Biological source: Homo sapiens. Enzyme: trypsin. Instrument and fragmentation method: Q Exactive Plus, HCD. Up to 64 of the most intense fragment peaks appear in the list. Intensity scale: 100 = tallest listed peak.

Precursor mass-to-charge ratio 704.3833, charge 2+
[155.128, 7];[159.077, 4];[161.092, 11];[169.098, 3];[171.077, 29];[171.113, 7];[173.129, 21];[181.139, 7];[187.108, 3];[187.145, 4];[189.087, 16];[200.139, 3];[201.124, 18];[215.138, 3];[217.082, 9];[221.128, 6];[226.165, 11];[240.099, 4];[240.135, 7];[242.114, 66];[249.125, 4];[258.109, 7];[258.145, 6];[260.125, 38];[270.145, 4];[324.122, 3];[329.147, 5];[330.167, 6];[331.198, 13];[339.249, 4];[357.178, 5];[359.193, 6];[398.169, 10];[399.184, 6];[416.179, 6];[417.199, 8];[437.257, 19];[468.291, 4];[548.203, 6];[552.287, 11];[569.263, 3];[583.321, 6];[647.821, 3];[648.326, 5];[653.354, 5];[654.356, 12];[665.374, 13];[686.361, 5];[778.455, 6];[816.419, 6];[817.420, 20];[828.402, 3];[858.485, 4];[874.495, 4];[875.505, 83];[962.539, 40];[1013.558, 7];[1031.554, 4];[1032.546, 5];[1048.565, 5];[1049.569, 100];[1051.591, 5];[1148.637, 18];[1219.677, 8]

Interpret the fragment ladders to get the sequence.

Precursor m/z 704.3833, charge 2+, neutral mass 1406.752 Da.

Beginning at water plus a proton (19.018), read the y ions from the C-terminus:
y1 181.139: +162.121 = R(+6.02)
y3 437.257: +256.118 = a mass that would fit Q + Q
y4 552.287: +115.030 = D
y5 665.374: +113.087 = L/I
y6 778.455: +113.081 = L/I
y7 875.505: +97.050 = P
y8 962.539: +87.034 = S
y9 1049.569: +87.030 = S
y10 1148.637: +99.068 = V
y11 1219.677: +71.040 = A
Final y -> MH+: 188.08 = a gap that could be S + T

Series: b; read from: N-terminus; start: a proton (1.007):
b2 189.087: +188.080 = a gap that could be G + M, or S + T
b3 260.125: +71.038 = A
b4 359.193: +99.068 = V

What the steps support is [188.080]AVSSPLLD[256.118]R(+6); they leave the rest open. L stands for leucine or isoleucine, which have the same mass.

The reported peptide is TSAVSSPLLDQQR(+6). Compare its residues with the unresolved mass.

The gap of 188.080 is TS, calculated 188.080.
The gap of 256.118 is QQ, calculated 256.117.
The peptide's calculated mass is 1406.746 Da.

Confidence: almost certain
Fragment matches: int(SA) at 159.077, a2 at 161.092, int(VS-H2O) at 169.098, b2-H2O at 171.077, int(AV) at 171.113, y1 at 181.139, int(VS) at 187.108, b2 at 189.087, int(SAV-H2O) at 240.135, b3-H2O at 242.114, int(SAV) at 258.145, b3 at 260.125, a4 at 331.198, int(LDQ) at 357.178, b4 at 359.193, y3 at 437.257, y4 at 552.287, y5 at 665.374, y6 at 778.455, y7-NH3 at 858.485, y7 at 875.505, y8 at 962.539, y9-H2O at 1031.554, y9-NH3 at 1032.546, y9 at 1049.569, y10 at 1148.637, y11 at 1219.677